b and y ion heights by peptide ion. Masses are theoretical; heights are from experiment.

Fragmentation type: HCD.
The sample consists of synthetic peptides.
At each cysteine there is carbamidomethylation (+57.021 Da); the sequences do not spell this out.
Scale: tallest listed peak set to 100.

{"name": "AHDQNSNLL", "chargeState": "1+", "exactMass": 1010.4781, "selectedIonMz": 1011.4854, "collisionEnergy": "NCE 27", "ions": [[209.103,19,"b2"],[324.130,14,"b3"],[452.189,28,"b4"],[566.232,28,"b5"],[653.264,15,"b6"],[688.362,5,"y6"],[767.307,40,"b7"],[880.391,100,"b8"],[940.448,10,"y8"]]}

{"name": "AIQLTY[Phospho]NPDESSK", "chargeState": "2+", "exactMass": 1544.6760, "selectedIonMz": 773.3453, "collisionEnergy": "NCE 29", "ions": [[147.113,6,"y1"],[185.128,26,"b2"],[234.145,7,"y2"],[313.187,76,"b3"],[321.177,13,"y3"],[426.271,11,"b4"],[450.219,13,"y4"],[527.319,5,"b5"],[560.713,19,"y9++"],[565.246,4,"y5"],[617.255,9,"y10++"],[662.299,61,"y6"],[681.285,9,"y11++"],[776.342,38,"y7"],[884.391,2,"b7"],[1019.372,50,"y8"],[1120.419,100,"y9"],[1233.504,77,"y10"],[1361.562,2,"y11"]]}

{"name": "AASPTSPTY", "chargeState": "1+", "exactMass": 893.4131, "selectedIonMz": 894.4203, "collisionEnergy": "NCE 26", "ions": [[230.114,2,"b3"],[283.129,6,"y2"],[327.166,2,"b4"],[380.182,73,"y3"],[428.214,6,"b5"],[467.214,29,"y4"],[515.246,44,"b6"],[568.261,2,"y5"],[612.299,2,"b7"],[665.314,100,"y6"],[713.346,9,"b8"],[752.346,38,"y7"]]}

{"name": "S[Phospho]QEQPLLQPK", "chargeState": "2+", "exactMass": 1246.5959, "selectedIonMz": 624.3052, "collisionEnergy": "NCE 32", "ions": [[147.113,11,"y1"],[244.166,48,"y2"],[296.064,7,"b2"],[348.226,4,"y6++"],[372.224,13,"y3"],[425.107,6,"b3"],[485.308,8,"y4"],[598.392,7,"y5"],[695.445,100,"y6"],[823.504,25,"y7"],[952.546,16,"y8"]]}

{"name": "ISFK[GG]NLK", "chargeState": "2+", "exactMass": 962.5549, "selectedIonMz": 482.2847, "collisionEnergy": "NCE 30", "ions": [[147.113,9,"y1"],[201.123,16,"b2"],[260.197,3,"y2"],[374.240,12,"y3"],[382.227,10,"y5++"],[425.743,8,"y6++"],[590.330,2,"b4"],[616.378,20,"y4"],[704.373,7,"b5"],[763.446,45,"y5"],[850.478,100,"y6"]]}

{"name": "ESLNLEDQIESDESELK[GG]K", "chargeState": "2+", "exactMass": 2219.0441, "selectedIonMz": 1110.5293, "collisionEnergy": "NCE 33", "ions": [[147.113,5,"y1"],[217.082,17,"b2"],[330.166,19,"b3"],[389.251,100,"y2"],[444.209,26,"b4"],[502.335,57,"y3"],[557.293,26,"b5"],[631.377,17,"y4"],[686.336,10,"b6"],[718.409,36,"y5"],[801.362,10,"b7"],[847.452,31,"y6"],[888.929,5,"y14++"],[929.421,12,"b8"],[962.479,22,"y7"],[1042.505,8,"b9"],[1049.511,76,"y8"],[1178.554,91,"y9"],[1291.638,52,"y10"],[1419.696,25,"y11"],[1534.723,47,"y12"],[1663.766,31,"y13"],[1776.850,8,"y14"]]}

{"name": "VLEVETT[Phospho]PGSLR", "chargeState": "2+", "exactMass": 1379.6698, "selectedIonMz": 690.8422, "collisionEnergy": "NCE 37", "ions": [[175.119,21,"y1"],[213.160,64,"b2"],[288.203,4,"y2"],[342.202,30,"b3"],[375.235,3,"y3"],[432.257,3,"y4"],[441.271,3,"b4"],[529.309,100,"y5"],[710.323,3,"y6"],[811.371,8,"y7"],[940.414,15,"y8"],[1039.482,9,"y9"]]}

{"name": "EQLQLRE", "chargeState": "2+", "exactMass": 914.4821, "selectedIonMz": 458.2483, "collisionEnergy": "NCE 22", "ions": [[148.060,10,"y1"],[258.108,25,"b2"],[273.156,5,"y4++"],[304.162,64,"y2"],[329.698,27,"y5++"],[371.193,5,"b3"],[384.722,6,"b6++"],[393.727,3,"y6++"],[417.246,96,"y3"],[499.251,2,"b4"],[545.304,97,"y4"],[612.335,1,"b5"],[658.388,100,"y5"],[768.436,1,"b6"],[786.447,3,"y6"]]}

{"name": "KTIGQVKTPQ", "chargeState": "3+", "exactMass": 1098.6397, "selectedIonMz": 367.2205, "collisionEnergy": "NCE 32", "ions": [[147.076,44,"y1"],[230.150,23,"b2"],[244.129,100,"y2"],[343.234,30,"b3"],[345.177,19,"y3"],[428.766,12,"b8++"],[473.272,19,"y4"],[528.314,19,"b5"],[572.340,7,"y5"],[627.382,42,"b6"],[755.477,12,"b7"]]}